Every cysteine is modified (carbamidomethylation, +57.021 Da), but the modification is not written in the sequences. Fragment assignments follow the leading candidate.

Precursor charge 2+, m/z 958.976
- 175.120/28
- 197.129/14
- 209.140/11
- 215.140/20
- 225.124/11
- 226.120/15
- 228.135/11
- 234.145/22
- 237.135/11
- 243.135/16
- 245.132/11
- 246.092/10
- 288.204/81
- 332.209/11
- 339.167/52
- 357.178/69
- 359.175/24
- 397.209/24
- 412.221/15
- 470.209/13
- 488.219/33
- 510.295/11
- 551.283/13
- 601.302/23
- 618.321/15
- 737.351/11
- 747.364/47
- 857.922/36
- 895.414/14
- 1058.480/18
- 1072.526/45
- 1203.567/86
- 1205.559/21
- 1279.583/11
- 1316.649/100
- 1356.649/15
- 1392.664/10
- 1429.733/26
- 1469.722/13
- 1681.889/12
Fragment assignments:
175.120 y1 +R
288.204 y2 +L
618.321 y5 +NTD
747.364 y6 +E
1072.526 y9 +LPD
1203.567 y10 +M
1316.649 y11 +I
1429.733 y12 +I
243.135 b2 +EL
357.178 b3 +N
488.219 b4 +M
601.302 b5 +I
225.124 b2-H2O
339.167 b3-H2O
470.209 b4-H2O
215.140 a2
228.135 internal LN
245.132 internal MI
246.092 internal NM
359.175 internal LNM
Top candidate: ELNMIIMLPDENTDLR
Posterior probability: 99%
Modifications: none; Formula: C81H137N21O28S2; Share of listed intensity explained: 70%; Bonds covered: 10 of 15; Protein: Serpin B6 (SERPINB6, A0A6J2DQG4); Residues: 295-310; Organism: Zalophus californianus; Neutral mass: 1915.937 Da; Residues whose order the peaks leave open: E1-L2, L8-D10, N12-D14

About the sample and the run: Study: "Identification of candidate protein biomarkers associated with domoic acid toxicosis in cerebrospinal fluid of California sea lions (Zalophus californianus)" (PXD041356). Organism of origin: Zalophus californianus. Sample details: material: cerebrospinal fluid; setting: stranded animals in rehabilitation, collected post-mortem. Peptides were generated by digestion with trypsin. The mass spectrometer was Orbitrap Fusion Lumos.